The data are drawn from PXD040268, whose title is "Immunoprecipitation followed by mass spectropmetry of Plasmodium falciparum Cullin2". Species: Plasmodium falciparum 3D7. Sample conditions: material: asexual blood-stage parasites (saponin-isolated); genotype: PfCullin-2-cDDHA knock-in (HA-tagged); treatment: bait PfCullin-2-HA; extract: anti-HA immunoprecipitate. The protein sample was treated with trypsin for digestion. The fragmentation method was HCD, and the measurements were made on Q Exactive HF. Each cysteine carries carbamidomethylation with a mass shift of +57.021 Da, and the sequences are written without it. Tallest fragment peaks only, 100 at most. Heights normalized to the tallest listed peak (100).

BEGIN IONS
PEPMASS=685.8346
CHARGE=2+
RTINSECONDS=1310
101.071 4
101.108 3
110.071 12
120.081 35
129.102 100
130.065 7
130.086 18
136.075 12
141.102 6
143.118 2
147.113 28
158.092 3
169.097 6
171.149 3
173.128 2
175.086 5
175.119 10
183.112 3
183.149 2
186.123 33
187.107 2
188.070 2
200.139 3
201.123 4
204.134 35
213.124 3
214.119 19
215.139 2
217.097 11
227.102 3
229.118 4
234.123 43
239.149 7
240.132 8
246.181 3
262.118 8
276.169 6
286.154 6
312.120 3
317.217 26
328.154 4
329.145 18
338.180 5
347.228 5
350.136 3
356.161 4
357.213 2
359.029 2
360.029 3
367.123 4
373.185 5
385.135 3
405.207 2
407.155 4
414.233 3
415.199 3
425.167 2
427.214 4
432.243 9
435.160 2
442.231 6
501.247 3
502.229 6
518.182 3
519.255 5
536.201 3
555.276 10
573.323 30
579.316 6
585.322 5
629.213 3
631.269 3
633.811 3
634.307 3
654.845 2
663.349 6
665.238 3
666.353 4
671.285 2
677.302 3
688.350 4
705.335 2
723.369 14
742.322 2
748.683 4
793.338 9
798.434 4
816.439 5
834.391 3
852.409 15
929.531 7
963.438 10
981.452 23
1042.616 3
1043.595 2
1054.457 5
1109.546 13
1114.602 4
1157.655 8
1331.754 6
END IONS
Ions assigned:
ion	m/z
y1 +K	147.113
y2 +G	204.134
y3 +L	317.217
y4 +D	432.243
y5 +F	579.316
y7 +GS	723.369
y8 +E	852.409
y9 +E	981.452
y10 +K	1109.546
y10(2+)	555.276
b2 +NF	262.118
b4 +KE	519.255
y1-H2O	129.102
y1-NH3	130.086
y2-H2O	186.123
y2-NH3	187.107
y4-H2O	414.233
y8-H2O	834.391
y9-H2O	963.438
b3-NH3	373.185
b4-H2O	501.247
b4-NH3	502.229
b5-NH3	631.269
a2	234.123
int(SFD)	350.136
int(GSFD)	407.155
imm. K	101.108
imm. F	120.081
Suggested sequence: NFKEEGSFDLGK
Confidence: 0.99
Could also be: nothing close
Chemical formula: C61H91N15O21
Error: +2.4 ppm
Protein match: Cullin-like protein, putative (PF3D7_0629800, C6KTD3)
Residues: 855-866
Protein's organism: Plasmodium falciparum
Measured neutral mass: 1369.655 Da
Order taken from the database: N1-F2, G6-S7